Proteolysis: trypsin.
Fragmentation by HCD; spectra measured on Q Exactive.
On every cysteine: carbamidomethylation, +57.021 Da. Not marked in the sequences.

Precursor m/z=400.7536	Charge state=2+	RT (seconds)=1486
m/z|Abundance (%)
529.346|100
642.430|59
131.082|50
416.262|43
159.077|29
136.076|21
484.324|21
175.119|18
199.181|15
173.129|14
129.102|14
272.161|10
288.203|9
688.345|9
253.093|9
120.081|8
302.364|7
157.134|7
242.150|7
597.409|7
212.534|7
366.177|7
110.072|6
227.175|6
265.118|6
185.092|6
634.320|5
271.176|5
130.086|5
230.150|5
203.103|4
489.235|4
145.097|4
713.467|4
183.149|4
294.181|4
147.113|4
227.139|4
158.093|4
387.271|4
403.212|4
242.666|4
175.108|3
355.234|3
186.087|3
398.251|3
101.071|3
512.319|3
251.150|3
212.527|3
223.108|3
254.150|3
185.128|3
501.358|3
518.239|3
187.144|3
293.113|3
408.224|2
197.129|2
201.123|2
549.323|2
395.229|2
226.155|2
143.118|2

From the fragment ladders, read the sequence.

With a charge of 2+, the precursor at m/z 400.7536 amounts to 799.493 Da as a neutral molecule.

Here is the y series, read from the C-terminus and starting from water plus a proton (19.018):
y1 175.119: +156.101 = R
y2 288.203: +113.084 = L/I
y3 416.262: +128.059 = Q
y4 529.346: +113.084 = L/I
y5 642.430: +113.084 = L/I
y6 713.467: +71.037 = A
Last y -> MH+ (whole peptide): 87.03 = S

With a proton (1.007) as the starting point, the b ladder from the N-terminus reads:
b2 159.077: +158.070 = possibly A + S, or G + T (order not shown)
b3 272.161: +113.084 = L/I

The matching peptide is SAILQLR; 799.492 Da is its calculated mass. Caveat: nothing in these steps tells L from I.

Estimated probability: 99%
Matched peaks: 175.12 (y1) | 288.20 (y2) | 416.26 (y3) | 529.35 (y4) | 642.43 (y5) | 713.47 (y6) | 159.08 (b2) | 272.16 (b3) | 158.09 (y1-NH3) | 271.18 (y2-NH3) | 398.25 (y3-H2O) | 512.32 (y4-NH3) | 254.15 (b3-H2O) | 131.08 (a2) | 157.13 (internal AI-CO) | 185.13 (internal AI) | 199.18 (internal IL-CO) | 227.18 (internal IL) | 242.15 (internal LQ) | 355.23 (internal ILQ) | 101.07 (imm. Q)